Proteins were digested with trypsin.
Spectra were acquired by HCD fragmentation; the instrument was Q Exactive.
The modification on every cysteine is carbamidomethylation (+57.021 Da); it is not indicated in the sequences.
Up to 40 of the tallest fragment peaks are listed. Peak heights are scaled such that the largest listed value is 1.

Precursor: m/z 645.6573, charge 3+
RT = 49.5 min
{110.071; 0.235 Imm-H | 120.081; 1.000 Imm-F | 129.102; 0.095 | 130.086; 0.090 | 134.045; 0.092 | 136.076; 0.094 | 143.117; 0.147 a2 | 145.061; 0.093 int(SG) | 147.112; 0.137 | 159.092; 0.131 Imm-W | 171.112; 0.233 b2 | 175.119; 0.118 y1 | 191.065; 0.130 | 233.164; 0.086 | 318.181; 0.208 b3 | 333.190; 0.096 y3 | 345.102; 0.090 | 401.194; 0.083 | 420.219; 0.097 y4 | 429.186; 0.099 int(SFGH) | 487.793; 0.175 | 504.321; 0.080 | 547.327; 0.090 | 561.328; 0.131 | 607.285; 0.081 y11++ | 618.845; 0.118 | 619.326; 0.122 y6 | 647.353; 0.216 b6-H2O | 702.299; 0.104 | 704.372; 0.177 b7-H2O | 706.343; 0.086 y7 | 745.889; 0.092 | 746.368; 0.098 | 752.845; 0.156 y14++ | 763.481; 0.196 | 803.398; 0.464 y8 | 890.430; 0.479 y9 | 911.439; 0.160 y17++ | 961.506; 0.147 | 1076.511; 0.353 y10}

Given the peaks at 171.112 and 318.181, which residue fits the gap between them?
With a residue mass of 147.068, phenylalanine (F) matches the gap of 147.069.

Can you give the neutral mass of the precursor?
The neutral mass is 1933.950 Da, from (m/z − 1.00728) × 3.

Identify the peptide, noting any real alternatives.
  IGFLSFGHWSPSAQSGTR (very strong, 99%)

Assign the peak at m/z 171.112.
The peak at m/z 171.112 belongs to b2, i.e. the first 2 residues (IG), charge 1+.